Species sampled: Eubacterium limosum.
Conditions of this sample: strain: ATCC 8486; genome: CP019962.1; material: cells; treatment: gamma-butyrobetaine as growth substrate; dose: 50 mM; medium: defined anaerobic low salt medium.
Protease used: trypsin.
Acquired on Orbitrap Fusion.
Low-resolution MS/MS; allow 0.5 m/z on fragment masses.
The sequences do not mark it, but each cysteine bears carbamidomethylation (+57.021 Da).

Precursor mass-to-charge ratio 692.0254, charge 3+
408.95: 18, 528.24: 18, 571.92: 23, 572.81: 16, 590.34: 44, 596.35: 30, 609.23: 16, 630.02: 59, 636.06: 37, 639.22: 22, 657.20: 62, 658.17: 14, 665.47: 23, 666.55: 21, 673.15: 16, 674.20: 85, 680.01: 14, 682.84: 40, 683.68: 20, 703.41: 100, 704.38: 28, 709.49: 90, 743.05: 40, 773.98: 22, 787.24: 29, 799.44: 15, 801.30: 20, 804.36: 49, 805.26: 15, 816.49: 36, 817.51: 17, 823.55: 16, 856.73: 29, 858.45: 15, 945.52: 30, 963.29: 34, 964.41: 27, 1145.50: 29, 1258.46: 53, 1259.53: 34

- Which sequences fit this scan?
  1) ALDEVEFPDELIINLDTK (99%)

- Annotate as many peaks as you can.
  y6 703.41, y12++ 709.49, b6 657.20, b11++ 630.02, b11 1258.46, b7 804.36, y5 590.34, b13++ 743.05, y11++ 636.06, y7 816.49, b11 iso1 1259.53, y16++ 945.52, b10 1145.50, b15++ 856.73, y6 iso1 704.38, y13++ 773.98, b6-H2O 639.22, b5 528.24, y7++ 408.95, y7 iso1 817.51, y14++ 823.55, y7-NH3 799.44, b7 iso1 805.26, b6 iso1 658.17

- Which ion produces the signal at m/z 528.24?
  The annotation at m/z 528.24 is b5, which stands for the first 5 residues (ALDEV), charge 1+.

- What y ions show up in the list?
  y5, y6, y7, y11, y12, y13, y14 and y16.

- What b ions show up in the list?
  b5, b6, b7, b10, b11, b13 and b15.